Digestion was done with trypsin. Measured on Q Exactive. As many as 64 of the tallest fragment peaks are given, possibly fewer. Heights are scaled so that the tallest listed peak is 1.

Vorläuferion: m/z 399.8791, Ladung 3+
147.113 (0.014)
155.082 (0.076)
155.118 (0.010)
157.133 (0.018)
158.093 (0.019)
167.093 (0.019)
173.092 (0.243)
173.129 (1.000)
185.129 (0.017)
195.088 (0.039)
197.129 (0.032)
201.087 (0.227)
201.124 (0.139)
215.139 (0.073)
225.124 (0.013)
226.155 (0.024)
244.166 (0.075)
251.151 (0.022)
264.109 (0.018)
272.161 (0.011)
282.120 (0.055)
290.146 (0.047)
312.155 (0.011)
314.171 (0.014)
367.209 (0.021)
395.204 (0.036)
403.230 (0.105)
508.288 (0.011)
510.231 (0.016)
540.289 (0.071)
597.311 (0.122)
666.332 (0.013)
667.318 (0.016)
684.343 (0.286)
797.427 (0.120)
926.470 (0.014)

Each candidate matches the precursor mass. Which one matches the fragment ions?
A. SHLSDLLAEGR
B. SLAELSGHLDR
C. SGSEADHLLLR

SLAELSGHLDR (B).

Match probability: 99%
Explained peaks:
290.146  y2
403.230  y3
540.289  y4
597.311  y5
684.343  y6
797.427  y7
926.470  y8
201.124  b2
272.161  b3
158.093  y1-NH3
666.332  y6-H2O
667.318  y6-NH3
173.129  a2
244.166  a3
157.133  int(LA-CO)
167.093  int(GH-CO)
173.092  int(AE-CO)
185.129  int(LA)
195.088  int(GH)
201.087  int(AE)
251.151  int(HL)
264.109  int(SGH-H2O)
282.120  int(SGH)
314.171  int(LAE)
395.204  int(LSGH)